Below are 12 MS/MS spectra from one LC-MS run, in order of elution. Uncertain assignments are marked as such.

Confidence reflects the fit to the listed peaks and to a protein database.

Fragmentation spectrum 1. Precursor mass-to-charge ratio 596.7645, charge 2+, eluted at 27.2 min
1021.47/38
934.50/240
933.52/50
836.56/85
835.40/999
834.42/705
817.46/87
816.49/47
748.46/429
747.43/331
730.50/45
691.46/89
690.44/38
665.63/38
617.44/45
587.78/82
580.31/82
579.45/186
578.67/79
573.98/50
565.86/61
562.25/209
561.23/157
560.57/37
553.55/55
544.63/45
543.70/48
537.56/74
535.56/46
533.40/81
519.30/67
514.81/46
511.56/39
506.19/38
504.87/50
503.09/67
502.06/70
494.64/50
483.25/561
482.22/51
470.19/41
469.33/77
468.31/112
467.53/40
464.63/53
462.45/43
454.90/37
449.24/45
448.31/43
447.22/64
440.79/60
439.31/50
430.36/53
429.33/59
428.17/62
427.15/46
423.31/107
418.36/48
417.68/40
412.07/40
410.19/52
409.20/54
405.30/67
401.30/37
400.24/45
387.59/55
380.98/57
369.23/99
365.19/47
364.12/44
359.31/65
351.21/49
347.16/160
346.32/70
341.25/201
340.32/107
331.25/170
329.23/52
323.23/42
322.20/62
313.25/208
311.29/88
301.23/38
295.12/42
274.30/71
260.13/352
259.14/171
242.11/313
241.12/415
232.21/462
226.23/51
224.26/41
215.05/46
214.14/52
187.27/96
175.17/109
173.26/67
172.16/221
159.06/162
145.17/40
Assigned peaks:
y1 +R 175.17
y2 +G 232.21
y3 +N[Deamidated] 347.16
y4 +T 448.31
y5 +N 562.25
y6 +E 691.46
y7 +G 748.46
y8 +S 835.40
y9 +V 934.50
y10 +S 1021.47
b2 +NG 172.16
b3 +S 259.14
y2-H2O 214.14
y3-H2O 329.23
y8-H2O 817.46
b3-H2O 241.12
b4-H2O 340.32
b4-NH3 341.25
b5-H2O 427.15
b5-NH3 428.17
prec-H2O++ 587.78
y8 M+1 836.56
Matches:
* NGSVSGENTN[Deamidated]GR (prob. 0.90)
* NGSVSGEN[Deamidated]TNGR (prob. 0.05)
Positional isomers that this scan does not fully resolve.
Error: +2.4 ppm
Cleavages seen: 10 of 11
Measured neutral mass: 1191.514 Da

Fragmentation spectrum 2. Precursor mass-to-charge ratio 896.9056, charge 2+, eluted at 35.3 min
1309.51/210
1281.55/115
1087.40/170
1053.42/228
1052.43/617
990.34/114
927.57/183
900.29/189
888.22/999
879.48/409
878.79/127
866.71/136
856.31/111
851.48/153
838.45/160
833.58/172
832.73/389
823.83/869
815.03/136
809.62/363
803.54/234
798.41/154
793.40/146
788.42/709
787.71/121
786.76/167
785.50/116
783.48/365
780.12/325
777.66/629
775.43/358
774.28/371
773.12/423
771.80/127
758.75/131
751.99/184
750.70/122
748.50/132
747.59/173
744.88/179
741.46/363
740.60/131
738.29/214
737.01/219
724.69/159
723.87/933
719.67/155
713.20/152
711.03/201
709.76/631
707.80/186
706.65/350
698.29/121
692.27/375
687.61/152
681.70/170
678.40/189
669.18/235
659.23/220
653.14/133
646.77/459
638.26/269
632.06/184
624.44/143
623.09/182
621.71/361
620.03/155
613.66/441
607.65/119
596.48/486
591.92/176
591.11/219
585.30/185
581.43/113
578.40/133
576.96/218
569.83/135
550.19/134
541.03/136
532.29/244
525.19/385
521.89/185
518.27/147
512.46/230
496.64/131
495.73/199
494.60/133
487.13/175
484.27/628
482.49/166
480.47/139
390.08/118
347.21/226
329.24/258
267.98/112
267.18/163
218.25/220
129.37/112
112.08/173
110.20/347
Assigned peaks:
y2 +AK 218.25
y3 +E 347.21
y4 +H 484.27
y5 +E 613.66
y6 +Q 741.46
y7 +D 856.31
y8 +A 927.57
y9 +C[Carbamidomethyl] 1087.40
b5 578.40
b6 +Q 706.65
b9 +C[Carbamidomethyl]AD 1052.43
b11 +QE 1309.51
b12++ +H 723.87
b13++ +E 788.42
y3-H2O 329.24
a6 678.40
y7-H2O or a7 838.45
prec-H2O++ 888.22
H immonium 110.20
b6 M+1 707.80
b9 M+1 1053.42
Matches:
* LRD[Dehydrated]NPQC[Carbamidomethyl]ADQEHEAK (prob. 0.80)
Measured neutral mass: 1791.797 Da

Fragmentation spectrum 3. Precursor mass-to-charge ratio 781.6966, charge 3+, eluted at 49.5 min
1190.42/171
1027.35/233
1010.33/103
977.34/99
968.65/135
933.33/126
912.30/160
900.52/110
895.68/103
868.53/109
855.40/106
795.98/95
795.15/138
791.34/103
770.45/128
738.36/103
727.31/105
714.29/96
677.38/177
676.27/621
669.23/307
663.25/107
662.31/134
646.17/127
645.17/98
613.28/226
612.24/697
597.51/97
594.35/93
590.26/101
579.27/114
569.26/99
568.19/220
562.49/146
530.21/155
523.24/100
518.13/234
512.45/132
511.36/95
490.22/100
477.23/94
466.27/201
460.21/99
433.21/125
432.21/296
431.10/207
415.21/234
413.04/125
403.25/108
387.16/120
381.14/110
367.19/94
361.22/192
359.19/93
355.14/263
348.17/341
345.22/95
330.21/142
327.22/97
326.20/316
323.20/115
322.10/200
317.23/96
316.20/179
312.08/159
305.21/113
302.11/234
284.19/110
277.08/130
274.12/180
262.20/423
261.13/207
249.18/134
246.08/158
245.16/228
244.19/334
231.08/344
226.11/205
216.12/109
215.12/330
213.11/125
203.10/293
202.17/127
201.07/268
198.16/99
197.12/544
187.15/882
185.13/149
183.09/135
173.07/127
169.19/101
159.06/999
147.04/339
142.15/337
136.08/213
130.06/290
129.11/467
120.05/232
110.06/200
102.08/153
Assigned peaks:
y1 +K 147.04
y2 +D 262.20
y3 +V 361.22
y4 +A 432.21
y5 +M[Oxidation] 579.27
y6 +P 676.27
y7 +D 791.34
y10++ +HHQ 597.51
y12++ +W[Dioxidation]Q 770.45
y14++ +FL 900.52
b2 +IT 215.12
b4 +EA 415.21
y1-H2O 129.11
b2-H2O 197.12
b3-H2O 326.20
a2 187.15
a3 316.20
H immonium 110.06
F immonium 120.05
y6 M+1 677.38
Matches:
* ITEAEFLW[Dioxidation]QHHQDPM[Oxidation]AVDK (prob. 0.65)
Measured neutral mass: 2342.068 Da

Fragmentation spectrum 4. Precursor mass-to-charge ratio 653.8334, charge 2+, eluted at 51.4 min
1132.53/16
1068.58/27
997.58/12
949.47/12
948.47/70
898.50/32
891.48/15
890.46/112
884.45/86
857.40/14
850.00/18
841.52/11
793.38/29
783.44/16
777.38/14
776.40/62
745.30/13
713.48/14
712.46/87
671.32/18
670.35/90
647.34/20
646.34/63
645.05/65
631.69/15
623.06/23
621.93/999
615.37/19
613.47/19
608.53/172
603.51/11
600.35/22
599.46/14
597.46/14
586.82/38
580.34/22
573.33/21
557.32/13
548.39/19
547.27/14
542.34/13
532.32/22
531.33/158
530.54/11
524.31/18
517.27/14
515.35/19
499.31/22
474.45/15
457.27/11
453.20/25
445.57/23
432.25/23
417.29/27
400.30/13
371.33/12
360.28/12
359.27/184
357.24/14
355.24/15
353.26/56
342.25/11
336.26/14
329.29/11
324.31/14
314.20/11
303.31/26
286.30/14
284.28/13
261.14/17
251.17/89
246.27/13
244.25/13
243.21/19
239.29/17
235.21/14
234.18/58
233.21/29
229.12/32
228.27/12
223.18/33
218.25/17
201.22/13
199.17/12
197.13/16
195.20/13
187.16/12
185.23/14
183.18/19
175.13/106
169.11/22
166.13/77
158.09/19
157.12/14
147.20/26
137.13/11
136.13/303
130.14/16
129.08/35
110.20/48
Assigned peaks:
y1 +R 175.13
y3 +IA 359.27
y5 +GD 531.33
y6 +N[Deamidated] 646.34
y7 +F 793.38
y8 +P 890.46
y10++ +LR 580.34
b3 +M[Oxidation]LR 417.29
b8 948.47
y2-NH3 229.12
a2 233.21
prec-H2O++ 645.05
y3 M+1 360.28
y5 M+1 532.32
y6 M+1 647.34
y8 M+1 891.48
b8 M+1 949.47
Matches:
* M[Oxidation]LRPFN[Deamidated]GDIAR (prob. 0.98)
Error: +1.8 ppm
Cleavages seen: 7 of 10
Measured neutral mass: 1305.652 Da

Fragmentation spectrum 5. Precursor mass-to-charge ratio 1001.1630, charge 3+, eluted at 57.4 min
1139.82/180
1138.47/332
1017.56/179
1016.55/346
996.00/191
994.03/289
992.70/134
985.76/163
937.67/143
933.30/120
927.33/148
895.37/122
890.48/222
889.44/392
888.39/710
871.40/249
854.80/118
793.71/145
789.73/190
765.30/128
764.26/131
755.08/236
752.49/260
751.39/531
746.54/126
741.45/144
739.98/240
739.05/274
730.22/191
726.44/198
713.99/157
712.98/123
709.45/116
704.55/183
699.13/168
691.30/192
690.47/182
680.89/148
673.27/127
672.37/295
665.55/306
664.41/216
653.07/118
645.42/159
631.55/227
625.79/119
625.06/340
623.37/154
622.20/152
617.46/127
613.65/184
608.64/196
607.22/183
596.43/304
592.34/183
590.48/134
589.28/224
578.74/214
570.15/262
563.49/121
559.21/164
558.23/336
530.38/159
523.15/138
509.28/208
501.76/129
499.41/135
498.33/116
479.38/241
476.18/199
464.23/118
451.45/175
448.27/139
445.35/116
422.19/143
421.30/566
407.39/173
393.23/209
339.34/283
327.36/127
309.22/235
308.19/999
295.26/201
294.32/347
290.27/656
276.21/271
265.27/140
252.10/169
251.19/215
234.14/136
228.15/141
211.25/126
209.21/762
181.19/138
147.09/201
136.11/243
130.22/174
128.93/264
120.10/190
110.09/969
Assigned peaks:
y1 +K 147.09
y2 +F 294.32
y4 +GQ 479.38
y6 +GQ 664.41
y7 +S 751.39
y8 +H 888.39
y10 +HI 1138.47
y13++ +PLQ 739.05
b2 +HA 209.21
b3 +V 308.19
b4 +I 421.30
b4++ 211.25
b5 +H 558.23
b6 +N 672.37
b8++ +QT 451.45
b9 +N[Deamidated] 1016.55
b12++ +GST 631.55
b13++ +Y 712.98
y2-H2O 276.21
y5-H2O 589.28
b3-H2O 290.27
a4 393.23
a5 530.38
y8-NH3 or y15++ 871.40
H immonium 110.09
F immonium 120.10
Y immonium 136.11
b5 M+1 559.21
b6 M+1 673.27
y7 M+1 752.49
y8 M+1 889.44
b9 M+1 1017.56
Matches:
* HAVIHNQTN[Deamidated]GSTYTPLQHIHSGQGQFK (prob. 0.80)
* HAVIHN[Deamidated]QTNGSTYTPLQHIHSGQGQFK (prob. 0.10)
Positional isomers that this scan does not fully resolve.
Measured neutral mass: 3000.467 Da

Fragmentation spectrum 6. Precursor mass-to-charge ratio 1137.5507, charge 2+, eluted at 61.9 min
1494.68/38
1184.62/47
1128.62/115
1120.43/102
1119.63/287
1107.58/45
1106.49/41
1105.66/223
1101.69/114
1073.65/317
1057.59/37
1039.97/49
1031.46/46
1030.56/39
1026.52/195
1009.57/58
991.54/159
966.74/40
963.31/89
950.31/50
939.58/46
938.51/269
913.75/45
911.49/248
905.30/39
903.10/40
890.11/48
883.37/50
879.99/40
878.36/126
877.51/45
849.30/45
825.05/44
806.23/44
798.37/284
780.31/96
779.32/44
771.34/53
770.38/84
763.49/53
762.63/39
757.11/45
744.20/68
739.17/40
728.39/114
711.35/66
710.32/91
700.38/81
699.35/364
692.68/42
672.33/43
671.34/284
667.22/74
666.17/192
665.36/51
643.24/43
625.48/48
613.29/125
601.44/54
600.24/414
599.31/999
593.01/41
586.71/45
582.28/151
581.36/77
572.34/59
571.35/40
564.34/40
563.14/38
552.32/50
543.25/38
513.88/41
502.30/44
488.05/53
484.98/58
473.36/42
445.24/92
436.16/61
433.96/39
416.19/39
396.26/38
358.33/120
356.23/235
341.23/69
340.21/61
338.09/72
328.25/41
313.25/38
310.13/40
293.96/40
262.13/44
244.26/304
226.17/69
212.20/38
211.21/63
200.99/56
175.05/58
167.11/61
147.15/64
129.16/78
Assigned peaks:
y1 +K 147.15
y2 +P 244.26
y3 +N 358.33
y4 +S 445.24
y5 +G 502.30
y6 +P 599.31
y7 +E 728.39
y9 +PL 938.51
y10 +Y 1101.69
b6 699.35
b7 +V 798.37
b8 +I 911.49
b9 +D 1026.52
y1-H2O 129.16
y2-H2O 226.17
y3-H2O 340.21
y3-NH3 341.23
y6-H2O 581.36
y7-H2O 710.32
b7-H2O 780.31
b9-NH3 1009.57
a5 572.34
a6 671.34
a7 770.38
b5-H2O or y6-NH3 582.28
prec-H2O++ 1128.62
b6 M+1 700.38
y9 M+1 939.58
Matches:
* GQYGH[Carbamidomethyl]VVIDM[Oxidation]YPLEPGSNPK (prob. 0.70)
Measured neutral mass: 2273.087 Da

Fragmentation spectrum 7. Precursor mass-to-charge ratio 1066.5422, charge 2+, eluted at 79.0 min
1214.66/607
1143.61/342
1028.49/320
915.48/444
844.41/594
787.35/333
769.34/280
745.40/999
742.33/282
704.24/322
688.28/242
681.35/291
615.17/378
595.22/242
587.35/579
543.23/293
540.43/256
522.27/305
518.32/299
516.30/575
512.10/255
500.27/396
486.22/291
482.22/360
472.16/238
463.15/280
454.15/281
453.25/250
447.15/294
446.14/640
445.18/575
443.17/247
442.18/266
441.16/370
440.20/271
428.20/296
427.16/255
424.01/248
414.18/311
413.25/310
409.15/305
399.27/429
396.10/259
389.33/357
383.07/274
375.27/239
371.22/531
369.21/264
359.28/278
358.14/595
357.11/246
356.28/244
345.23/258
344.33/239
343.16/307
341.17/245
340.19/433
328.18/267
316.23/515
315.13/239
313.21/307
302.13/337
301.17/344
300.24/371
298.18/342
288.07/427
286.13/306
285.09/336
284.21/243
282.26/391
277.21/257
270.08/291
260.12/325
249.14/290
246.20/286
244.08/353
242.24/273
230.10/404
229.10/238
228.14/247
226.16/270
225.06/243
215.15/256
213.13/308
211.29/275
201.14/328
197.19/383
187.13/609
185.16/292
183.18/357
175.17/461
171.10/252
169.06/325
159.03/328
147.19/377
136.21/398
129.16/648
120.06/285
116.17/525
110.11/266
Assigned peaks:
y1 +K 147.19
y4 +GQI 445.18
y5 +A 516.30
y6 +A 587.35
y7 +T 688.28
y8 +G 745.40
y9 +V 844.41
y10 +A 915.48
y11 +L 1028.49
y12 +D 1143.61
y13 +A 1214.66
b3 +SGE[Methyl] 288.07
b5 +TE 518.32
b7 +DA 704.24
y2-H2O 242.24
y4-H2O 427.16
y4-NH3 428.20
b3-H2O 270.08
b6-H2O 615.17
a3 or y2 260.12
Matches:
* SGE[Methyl]TEDATIADLAVGTAAGQIK (prob. 0.70)
* SGETE[Methyl]DATIADLAVGTAAGQIK (prob. 0.10)
Positional isomers that this scan does not fully resolve.
Measured neutral mass: 2131.070 Da

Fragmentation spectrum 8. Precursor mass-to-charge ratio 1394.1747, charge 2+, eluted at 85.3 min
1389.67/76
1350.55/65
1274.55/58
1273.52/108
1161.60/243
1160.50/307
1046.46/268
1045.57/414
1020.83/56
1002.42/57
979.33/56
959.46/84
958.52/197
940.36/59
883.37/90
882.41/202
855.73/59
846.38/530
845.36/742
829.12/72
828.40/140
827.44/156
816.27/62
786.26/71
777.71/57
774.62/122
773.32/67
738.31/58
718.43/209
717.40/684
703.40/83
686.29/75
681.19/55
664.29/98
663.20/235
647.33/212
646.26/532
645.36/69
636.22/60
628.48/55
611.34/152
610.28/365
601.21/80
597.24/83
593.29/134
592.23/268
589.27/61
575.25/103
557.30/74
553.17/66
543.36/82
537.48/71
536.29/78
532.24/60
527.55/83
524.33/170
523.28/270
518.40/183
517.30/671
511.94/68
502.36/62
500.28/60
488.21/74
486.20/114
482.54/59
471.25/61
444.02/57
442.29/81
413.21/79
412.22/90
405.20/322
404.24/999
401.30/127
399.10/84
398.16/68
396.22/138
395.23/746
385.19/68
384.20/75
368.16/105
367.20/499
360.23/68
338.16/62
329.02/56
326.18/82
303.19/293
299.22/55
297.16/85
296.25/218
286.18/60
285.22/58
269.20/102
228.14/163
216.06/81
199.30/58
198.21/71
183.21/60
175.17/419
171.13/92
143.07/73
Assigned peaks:
y1 +R 175.17
y2 +Q 303.19
y3 +T 404.24
y4 +I 517.30
y5 +E 646.26
y6 +A 717.40
y7 +Q 845.36
y8 +I 958.52
y9 +S 1045.57
y10 +D 1160.50
y11 +L 1273.52
y13++ +SD 738.31
b3 +[Glu->pyro-Glu]-ELA 296.25
b4 +V 395.23
b5 +Q 523.28
b6 +S 610.28
b9 +ANS 882.41
y2-H2O 285.22
y2-NH3 286.18
y4-NH3 500.28
y7-H2O 827.44
b6-H2O 592.23
a4 367.20
b4 M+1 396.22
y3 M+1 405.20
y4 M+1 518.40
b6 M+1 611.34
y5 M+1 647.33
y6 M+1 718.43
b9 M+1 883.37
y8 M+1 959.46
y9 M+1 1046.46
y10 M+1 1161.60
y11 M+1 1274.55
Matches:
* [Glu->pyro-Glu]-ELAVQSANSTNSQSDLDSIQAEITQR (prob. 0.75)
Measured neutral mass: 2786.335 Da

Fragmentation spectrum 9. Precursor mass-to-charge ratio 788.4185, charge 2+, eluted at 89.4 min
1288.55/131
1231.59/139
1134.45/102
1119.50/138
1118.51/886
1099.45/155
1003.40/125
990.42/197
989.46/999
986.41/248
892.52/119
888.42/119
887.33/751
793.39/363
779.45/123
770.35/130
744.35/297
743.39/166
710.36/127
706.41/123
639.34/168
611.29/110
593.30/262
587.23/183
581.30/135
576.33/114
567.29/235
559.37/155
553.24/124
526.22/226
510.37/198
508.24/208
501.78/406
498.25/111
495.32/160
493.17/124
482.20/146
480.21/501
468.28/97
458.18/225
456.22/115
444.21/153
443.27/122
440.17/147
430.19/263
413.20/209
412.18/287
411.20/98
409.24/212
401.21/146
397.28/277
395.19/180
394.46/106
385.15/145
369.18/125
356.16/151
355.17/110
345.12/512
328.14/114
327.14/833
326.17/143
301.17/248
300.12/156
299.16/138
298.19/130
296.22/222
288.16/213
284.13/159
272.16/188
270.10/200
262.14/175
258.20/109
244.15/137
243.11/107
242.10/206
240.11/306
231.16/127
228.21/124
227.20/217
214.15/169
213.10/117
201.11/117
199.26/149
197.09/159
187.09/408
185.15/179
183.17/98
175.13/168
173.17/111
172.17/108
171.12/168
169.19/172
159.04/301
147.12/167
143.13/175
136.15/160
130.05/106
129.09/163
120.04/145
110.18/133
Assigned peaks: none made
Matches: no peptide assigned
Measured neutral mass: 1574.822 Da

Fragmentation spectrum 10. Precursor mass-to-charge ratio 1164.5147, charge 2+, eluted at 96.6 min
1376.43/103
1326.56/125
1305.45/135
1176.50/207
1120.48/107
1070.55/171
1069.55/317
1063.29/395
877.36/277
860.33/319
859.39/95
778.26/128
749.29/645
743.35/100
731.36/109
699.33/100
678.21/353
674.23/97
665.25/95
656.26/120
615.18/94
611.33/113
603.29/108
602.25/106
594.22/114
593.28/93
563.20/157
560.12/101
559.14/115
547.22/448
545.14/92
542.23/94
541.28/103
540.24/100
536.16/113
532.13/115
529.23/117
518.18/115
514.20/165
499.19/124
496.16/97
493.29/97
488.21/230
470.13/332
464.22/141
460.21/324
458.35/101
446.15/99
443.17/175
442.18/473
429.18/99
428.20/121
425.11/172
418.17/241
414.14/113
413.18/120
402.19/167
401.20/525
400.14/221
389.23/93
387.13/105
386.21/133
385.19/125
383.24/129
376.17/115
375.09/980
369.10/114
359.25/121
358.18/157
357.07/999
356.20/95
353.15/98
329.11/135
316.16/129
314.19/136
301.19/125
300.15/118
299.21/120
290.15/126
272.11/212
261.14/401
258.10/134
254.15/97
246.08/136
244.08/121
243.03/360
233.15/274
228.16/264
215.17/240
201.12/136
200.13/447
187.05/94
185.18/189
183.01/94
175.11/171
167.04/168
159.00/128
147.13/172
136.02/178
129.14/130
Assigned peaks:
y1 +K 147.13
y2 +E[Methyl] 290.15
y3 +Q 418.17
y4 +E 547.22
y5 +M 678.21
y6 +A 749.29
y7 +Q 877.36
y8 +W 1063.29
y9 +L 1176.50
y10 +E 1305.45
b2 +EM 261.14
b3 +N 375.09
b4 +I 488.21
b5 +A 559.14
b6 +D 674.23
y2-H2O 272.11
y3-H2O 400.14
y3-NH3 401.20
y4-H2O 529.23
y7-H2O 859.39
y7-NH3 860.33
b2-H2O 243.03
b3-H2O 357.07
b4-H2O 470.13
b5-H2O 541.28
b6-H2O 656.26
a4 460.21
Y immonium 136.02
W immonium 159.00
b3-H2O M+1 358.18
b3 M+1 376.17
y3-NH3 M+1 402.19
Matches:
* EMNIADYDAELWQAMEQE[Methyl]K (prob. 0.90)
Error: +2.7 ppm
Cleavages seen: 15 of 18
Measured neutral mass: 2327.015 Da

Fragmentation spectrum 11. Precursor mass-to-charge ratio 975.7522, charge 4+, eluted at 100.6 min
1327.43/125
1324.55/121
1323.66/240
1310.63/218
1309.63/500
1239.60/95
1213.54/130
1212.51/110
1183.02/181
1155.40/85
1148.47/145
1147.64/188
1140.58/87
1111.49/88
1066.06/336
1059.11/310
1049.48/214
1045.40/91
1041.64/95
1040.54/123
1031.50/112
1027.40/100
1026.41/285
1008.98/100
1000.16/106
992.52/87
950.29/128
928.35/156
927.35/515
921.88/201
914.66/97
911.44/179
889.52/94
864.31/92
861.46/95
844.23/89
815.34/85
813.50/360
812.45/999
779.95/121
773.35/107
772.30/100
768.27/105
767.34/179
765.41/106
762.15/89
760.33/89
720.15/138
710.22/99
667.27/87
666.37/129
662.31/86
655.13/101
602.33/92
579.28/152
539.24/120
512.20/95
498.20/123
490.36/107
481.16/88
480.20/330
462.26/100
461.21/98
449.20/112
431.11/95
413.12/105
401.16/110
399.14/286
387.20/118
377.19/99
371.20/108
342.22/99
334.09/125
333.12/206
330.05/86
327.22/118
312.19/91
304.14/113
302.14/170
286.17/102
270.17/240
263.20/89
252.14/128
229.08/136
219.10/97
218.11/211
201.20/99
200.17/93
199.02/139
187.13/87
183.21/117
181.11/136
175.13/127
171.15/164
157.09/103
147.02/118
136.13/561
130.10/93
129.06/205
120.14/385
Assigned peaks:
y1 +R 175.13
y3 +LV 387.20
y5 +TN 602.33
y7 +PL 812.45
y8 +V 911.44
y9 +E 1040.54
y10 +A 1111.49
y11 +T 1212.51
y12 +P 1309.63
b9 1045.40
b16++ 921.88
b18++ +SS 1008.98
b19++ +N 1066.06
b20++ +Y 1147.64
b21++ +A 1183.02
b22++ +L 1239.60
F immonium 120.14
Y immonium 136.13
y7 M+1 813.50
y9 M+1 1041.64
y12 M+1 1310.63
Matches:
* FAGDLFHTRPLE[Methyl]EEADSSNYALIPTAEVPLTNLVR (prob. 0.30)
* FAGDLFHTRPLEE[Methyl]EADSSNYALIPTAEVPLTNLVR (prob. 0.30)
* FAGDLFHTRPLEEE[Methyl]ADSSNYALIPTAEVPLTNLVR (prob. 0.30)
Positional isomers that this scan does not fully resolve.
Measured neutral mass: 3898.980 Da

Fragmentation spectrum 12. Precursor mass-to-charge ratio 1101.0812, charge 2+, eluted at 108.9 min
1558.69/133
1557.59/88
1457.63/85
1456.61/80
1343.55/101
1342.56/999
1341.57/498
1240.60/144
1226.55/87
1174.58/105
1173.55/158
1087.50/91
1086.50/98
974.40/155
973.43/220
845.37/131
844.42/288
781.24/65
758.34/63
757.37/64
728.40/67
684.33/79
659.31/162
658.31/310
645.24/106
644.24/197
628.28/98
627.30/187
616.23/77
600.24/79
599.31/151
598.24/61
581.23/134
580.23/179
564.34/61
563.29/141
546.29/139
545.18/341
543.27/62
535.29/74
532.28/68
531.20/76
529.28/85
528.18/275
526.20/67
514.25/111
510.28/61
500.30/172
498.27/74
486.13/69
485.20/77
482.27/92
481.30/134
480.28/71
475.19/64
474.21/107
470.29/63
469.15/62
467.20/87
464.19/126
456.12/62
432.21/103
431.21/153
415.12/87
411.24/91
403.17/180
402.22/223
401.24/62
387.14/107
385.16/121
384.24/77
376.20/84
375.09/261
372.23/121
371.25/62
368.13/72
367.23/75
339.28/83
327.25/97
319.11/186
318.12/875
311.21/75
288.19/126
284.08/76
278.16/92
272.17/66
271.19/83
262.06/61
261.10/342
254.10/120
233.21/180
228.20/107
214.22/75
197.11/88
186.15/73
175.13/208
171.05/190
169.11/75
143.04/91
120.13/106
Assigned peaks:
y1 +R 175.13
y2 +I 288.19
y3 +N 402.22
y5 +LE[Methyl] 658.31
y6 +V 757.37
y7 +S 844.42
y8 +E 973.43
y9 +I 1086.50
y10 +S 1173.55
y12 +PA 1341.57
y13 +D 1456.61
y14 +T 1557.59
b2 +GL 171.05
b3 +M[Oxidation] 318.12
b4 +L 431.21
b6 +NV 644.24
y2-NH3 271.19
y3-H2O 384.24
y3-NH3 385.16
b6-NH3 627.30
b7-NH3 728.40
a2 143.04
a6 616.23
b5-NH3 or y4-NH3 528.18
b5 or y4 545.18
b6-NH3 M+1 628.28
b6 M+1 645.24
y5 M+1 659.31
y7 M+1 845.37
y8 M+1 974.40
y10 M+1 1174.58
y13 M+1 1457.63
Matches:
* GLM[Oxidation]LNVTDPASIESVLE[Methyl]NIR (prob. 0.25)
Measured neutral mass: 2200.148 Da

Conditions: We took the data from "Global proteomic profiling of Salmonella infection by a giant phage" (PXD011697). Sample from Salmonella phage SPN3US. Enzyme: trypsin. Acquisition instrument: Orbitrap Fusion Lumos. Fragments were measured at unit resolution, so match them within 0.5 m/z.